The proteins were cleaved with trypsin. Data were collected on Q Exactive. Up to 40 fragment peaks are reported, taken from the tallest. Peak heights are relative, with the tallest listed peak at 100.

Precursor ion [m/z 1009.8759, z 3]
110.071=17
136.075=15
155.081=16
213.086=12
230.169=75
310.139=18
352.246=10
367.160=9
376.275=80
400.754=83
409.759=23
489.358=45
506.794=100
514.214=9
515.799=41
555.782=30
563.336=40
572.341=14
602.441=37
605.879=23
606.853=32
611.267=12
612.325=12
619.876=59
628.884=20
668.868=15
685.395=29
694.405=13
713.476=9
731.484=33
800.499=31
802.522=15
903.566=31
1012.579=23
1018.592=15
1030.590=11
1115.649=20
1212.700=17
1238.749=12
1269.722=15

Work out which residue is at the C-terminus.
K, lysine.

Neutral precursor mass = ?
Mass (neutral) 3026.606 Da, computed as (m/z − 1.00728) × 3.

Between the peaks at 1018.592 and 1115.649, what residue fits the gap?
The difference is 97.057, which corresponds to proline (P), residue mass 97.053.

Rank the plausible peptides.
(tmt)-GSK(tmt)S(ph)PDLLMYQGPPDTAEIIK(tmt)
Reliability: good
Runners-up: none

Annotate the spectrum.
376.275: y1, 489.358: y2, 602.441: y3, 802.522: y5, 903.566: y6, 1018.592: y7, 1115.649: y8, 1212.700: y9, 606.853: y9 2+, 1269.722: y10, 731.484: b3, 555.782: b6 2+, 612.325: b7 2+, 668.868: b8 2+, 713.476: b3-H2O, 800.499: b4-H3PO4, 400.754: b4-H3PO4 2+, 1012.579: b6-H3PO4, 506.794: b6-H3PO4 2+, 563.336: b7-H3PO4 2+, 1238.749: b8-H3PO4, 619.876: b8-H3PO4 2+, 685.395: b9-H3PO4 2+, 155.081: GP internal, 213.086: PD internal, 310.139: PPD internal, 367.160: GPPD internal, 514.214: PDTAE internal, 611.267: PPDTAE internal, 136.075: immonium Y, 230.169: cleaved tag

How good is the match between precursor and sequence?
Error in ppm: +1.7 (calculated m/z 1009.8742).